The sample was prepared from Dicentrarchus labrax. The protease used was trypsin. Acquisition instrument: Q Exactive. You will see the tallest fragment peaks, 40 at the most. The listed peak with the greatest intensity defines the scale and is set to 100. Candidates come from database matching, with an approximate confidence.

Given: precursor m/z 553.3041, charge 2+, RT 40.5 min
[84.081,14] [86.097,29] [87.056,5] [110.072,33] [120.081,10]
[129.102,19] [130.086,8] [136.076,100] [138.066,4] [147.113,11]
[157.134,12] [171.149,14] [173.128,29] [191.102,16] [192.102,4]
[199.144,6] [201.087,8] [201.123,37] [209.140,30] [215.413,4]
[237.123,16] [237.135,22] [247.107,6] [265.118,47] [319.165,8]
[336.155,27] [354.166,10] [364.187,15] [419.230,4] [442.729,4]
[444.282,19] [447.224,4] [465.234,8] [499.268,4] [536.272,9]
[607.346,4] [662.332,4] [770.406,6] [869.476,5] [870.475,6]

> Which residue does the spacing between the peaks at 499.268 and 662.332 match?
The distance between the peaks is 163.064, which fits the residue mass of tyrosine (Y), 163.063.

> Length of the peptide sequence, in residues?
Length: 9 residues.

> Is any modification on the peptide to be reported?
Modifications to report: none.

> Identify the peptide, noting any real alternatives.
HVVYYPSLK
ID confidence: almost certain

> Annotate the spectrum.
147.113 is y1, 444.282 is y4, 607.346 is y5, 770.406 is y6, 869.476 is y7, 237.135 is b2, 499.268 is b4, 662.332 is b5, 129.102 is y1-H2O, 130.086 is y1-NH3, 209.140 is a2, 171.149 is VV-CO internal, 173.128 is SL-CO internal, 199.144 is VV internal, 201.123 is SL internal, 84.081 is K-NH3 immonium, 86.097 is L/I immonium, 110.072 is H immonium, 136.076 is Y immonium

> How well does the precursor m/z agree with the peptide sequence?
The m/z should be 553.3057 in theory, so the error is -2.8 ppm.